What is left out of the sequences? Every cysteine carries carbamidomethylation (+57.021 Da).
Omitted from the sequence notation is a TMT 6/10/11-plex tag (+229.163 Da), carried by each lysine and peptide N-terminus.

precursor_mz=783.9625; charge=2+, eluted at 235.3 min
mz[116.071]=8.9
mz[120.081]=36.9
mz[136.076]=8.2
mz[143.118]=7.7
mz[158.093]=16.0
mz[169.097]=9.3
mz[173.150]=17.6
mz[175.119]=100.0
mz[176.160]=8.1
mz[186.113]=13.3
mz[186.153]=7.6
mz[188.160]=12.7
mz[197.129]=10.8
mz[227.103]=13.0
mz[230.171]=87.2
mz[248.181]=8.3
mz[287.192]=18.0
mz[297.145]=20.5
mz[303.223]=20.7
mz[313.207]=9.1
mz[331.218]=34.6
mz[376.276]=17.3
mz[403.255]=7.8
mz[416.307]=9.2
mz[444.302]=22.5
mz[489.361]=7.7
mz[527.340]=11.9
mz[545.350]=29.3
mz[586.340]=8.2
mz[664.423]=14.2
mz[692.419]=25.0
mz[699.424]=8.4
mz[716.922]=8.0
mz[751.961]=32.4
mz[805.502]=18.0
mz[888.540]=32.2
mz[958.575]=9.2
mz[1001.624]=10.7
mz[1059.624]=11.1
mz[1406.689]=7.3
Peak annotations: y1+ = 175.119 | b1+ = 331.218 | b2+ = 444.302 | b3+ = 545.350 | b4+ = 692.419 | b5+ = 805.502 | y1-NH3+ = 158.093 | y8-CH4SO+ = 958.575 | y9-CH4SO+ = 1059.624 | b3-H2O+ = 527.340 | b6-CH4SO+ = 888.540 | b7-CH4SO+ = 1001.624 | a1+ = 303.223 | a2+ = 416.307 | a4+ = 664.423 | precursor-CH4SO++ = 751.961 | immonium F = 120.081 | cleaved tag = 230.171
Ranking: {"TLTFLM(ox)LLVDR": "99%"}
Elemental formula: C69[13C]4H124N15[15N]O19S
Calculated monoisotopic mass: 1565.9054 Da
Explained intensity: 69%
Cleavages seen: 6 of 10
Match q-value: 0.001
Taxon: Emiliania huxleyi
Observed mass: 1565.910 Da
Residues whose order the peaks leave open: M6-D10

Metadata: Species of origin: Emiliania huxleyi. Enzyme: trypsin. Instrument: Q Exactive HF (fragmentation by HCD).